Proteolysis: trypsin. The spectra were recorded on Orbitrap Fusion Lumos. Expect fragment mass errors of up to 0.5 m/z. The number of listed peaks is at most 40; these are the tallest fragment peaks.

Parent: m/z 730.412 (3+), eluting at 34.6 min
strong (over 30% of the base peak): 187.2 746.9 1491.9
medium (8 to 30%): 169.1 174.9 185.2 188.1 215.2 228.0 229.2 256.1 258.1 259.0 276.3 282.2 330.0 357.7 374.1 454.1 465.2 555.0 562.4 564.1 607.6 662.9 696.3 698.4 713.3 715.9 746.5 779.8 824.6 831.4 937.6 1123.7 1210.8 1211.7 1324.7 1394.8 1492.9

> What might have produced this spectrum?
TLDAALLPALSADLKGYLSTR
Confidence: confident

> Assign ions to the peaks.
187.2 a2; 215.2 b2; 258.1 y2-H2O; 276.3 y2; 562.4 y10 2+; 696.3 y6; 698.4 b7; 746.9 y14 2+; 824.6 y7; 937.6 y8; 1123.7 y10; 1394.8 y13; 1491.9 y14; 1492.9 y14 iso1